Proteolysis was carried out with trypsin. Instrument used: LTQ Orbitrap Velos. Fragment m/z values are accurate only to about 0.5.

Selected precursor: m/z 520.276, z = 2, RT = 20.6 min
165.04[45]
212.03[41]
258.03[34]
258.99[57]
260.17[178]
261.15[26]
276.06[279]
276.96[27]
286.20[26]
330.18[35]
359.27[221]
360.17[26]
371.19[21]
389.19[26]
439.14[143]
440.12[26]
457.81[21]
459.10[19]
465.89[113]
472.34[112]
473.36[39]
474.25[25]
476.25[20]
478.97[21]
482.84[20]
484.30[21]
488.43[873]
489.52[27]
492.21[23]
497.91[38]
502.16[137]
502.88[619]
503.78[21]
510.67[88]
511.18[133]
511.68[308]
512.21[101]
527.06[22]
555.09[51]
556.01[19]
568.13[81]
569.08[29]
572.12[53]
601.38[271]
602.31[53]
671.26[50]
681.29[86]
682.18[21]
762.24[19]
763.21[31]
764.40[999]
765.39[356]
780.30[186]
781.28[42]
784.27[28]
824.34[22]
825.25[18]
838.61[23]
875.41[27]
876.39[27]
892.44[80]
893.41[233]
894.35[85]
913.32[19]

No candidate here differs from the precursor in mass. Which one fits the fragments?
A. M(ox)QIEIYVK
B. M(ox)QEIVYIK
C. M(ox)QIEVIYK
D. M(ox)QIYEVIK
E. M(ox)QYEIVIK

Answer: E (M(ox)QYEIVIK). Matched b and y ions: 5 for A, 6 for B, 5 for C, 10 for D and 12 for E.

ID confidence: 99%
Ion assignments:
258.03  b2-H2O
258.99  b2-NH3
260.17  y2
276.06  b2
359.27  y3
360.17  y3 isotope
439.14  b3
440.12  b3 isotope
472.34  y4
473.36  y4 isotope
511.68  p-H2O++
568.13  b4
569.08  b4 isotope
601.38  y5
602.31  y5 isotope
681.29  b5
682.18  b5 isotope
763.21  b6-NH3
764.40  y6
765.39  y6 isotope
780.30  b6
781.28  b6 isotope
892.44  y7
893.41  b7
894.35  b7 isotope